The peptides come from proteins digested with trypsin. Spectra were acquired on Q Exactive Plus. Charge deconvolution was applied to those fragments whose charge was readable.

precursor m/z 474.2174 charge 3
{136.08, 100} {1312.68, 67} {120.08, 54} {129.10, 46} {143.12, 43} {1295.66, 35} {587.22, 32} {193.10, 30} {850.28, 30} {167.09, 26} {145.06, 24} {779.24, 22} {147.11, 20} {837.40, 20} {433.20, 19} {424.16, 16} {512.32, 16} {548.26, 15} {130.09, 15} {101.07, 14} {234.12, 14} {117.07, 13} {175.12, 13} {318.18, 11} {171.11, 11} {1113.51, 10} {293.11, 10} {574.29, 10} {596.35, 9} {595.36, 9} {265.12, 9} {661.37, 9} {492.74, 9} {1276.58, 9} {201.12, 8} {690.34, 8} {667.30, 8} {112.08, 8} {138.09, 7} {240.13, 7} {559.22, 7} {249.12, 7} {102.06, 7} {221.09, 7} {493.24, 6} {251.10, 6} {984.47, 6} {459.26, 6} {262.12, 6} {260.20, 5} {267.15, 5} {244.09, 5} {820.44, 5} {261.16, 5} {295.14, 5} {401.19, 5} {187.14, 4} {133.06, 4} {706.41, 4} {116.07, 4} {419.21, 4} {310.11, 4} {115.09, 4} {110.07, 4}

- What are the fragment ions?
  y1+ = 147.11 | y2+ = 261.16 | y3+ = 318.18 | y4+ = 433.20 | y6+ = 690.34 | y7+ = 837.40 | y7++ = 419.21 | y8+ = 984.47 | y8++ = 492.74 | y9+ = 1113.51 | y10+ = 1276.58 | y11++ = 667.30 | b2+ = 145.06 | y1-H2O+ = 129.10 | y1-NH3+ = 130.09 | y9-H2O++ = 548.26 | a2+ = 117.07 | E immonium = 102.06 | F immonium = 120.08 | Y immonium = 136.08

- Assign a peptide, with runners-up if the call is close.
  SGYEFFEKDGNK
Assignment confidence: confident, 99%
Competing matches: none in contention

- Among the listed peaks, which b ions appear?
  b2.

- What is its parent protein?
  Peptidase M1 membrane alanine aminopeptidase domain-containing protein (SAMN05444388_101130, A0A1M5FVS1), residues 198 to 209.

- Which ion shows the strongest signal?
  Assignment for m/z 136.08: Y immonium, i.e. the immonium ion of tyrosine.

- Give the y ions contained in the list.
  y1, y2, y3, y4, y6, y7, y8, y9, y10 and y11.